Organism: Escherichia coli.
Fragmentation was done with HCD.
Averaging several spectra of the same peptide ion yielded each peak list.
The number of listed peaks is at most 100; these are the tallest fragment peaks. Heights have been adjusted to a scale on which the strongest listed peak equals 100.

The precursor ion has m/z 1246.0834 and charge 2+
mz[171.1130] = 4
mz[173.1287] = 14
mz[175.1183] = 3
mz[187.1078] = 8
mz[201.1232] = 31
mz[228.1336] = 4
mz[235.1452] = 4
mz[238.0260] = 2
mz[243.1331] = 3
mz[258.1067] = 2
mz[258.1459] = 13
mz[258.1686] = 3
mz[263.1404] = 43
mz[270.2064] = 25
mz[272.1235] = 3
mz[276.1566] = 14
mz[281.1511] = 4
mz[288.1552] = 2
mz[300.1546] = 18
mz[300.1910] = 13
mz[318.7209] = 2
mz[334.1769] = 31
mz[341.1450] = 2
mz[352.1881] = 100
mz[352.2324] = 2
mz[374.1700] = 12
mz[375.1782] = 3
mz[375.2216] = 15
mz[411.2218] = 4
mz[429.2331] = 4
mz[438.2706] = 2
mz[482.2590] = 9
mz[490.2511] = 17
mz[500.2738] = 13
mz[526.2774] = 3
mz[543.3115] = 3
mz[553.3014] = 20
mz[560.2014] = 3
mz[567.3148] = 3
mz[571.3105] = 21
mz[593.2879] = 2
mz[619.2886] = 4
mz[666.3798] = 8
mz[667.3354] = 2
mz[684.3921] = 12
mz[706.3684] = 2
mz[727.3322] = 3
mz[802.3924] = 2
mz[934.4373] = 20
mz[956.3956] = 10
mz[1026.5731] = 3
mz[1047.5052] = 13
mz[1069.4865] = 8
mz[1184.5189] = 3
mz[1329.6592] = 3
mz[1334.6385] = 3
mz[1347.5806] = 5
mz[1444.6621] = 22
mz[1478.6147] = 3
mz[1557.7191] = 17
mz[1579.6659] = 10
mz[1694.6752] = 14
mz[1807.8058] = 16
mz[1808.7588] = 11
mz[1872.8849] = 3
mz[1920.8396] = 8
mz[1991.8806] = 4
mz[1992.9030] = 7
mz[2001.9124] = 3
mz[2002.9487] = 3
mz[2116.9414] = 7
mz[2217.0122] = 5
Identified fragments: [(276.1566, "y2"), (375.2216, "y3"), (490.2511, "y4"), (619.2886, "y5"), (934.4373, "y8"), (1047.5052, "y9"), (1184.5189, "y10"), (1347.5806, "y11"), (1478.6147, "y12"), (1579.6659, "y13"), (1694.6752, "y14"), (1807.8058, "y15"), (1920.8396, "y16"), (1991.8806, "y17"), (201.1232, "b2"), (300.1910, "b3"), (429.2331, "b4"), (500.2738, "b5"), (571.3105, "b6"), (684.3921, "b7"), (1444.6621, "b13"), (1557.7191, "b14"), (1872.8849, "b17"), (2001.9124, "b18"), (2116.9414, "b19"), (258.1459, "y2-H2O"), (411.2218, "b4-H2O"), (482.2590, "b5-H2O"), (553.3014, "b6-H2O"), (666.3798, "b7-H2O"), (173.1287, "a2"), (543.3115, "a6"), (272.1235, "EAA internal"), (300.1546, "VEA internal"), (560.2014, "PSMED internal"), (1992.9030, "y17 iso1"), (2002.9487, "b18 iso1")]
Assignment: SIVEAALLDTMYDLPSMEDVEK and a sodium ion in place of a proton (+21.982 Da), position not fixed by the fragments
Assignment confidence: firm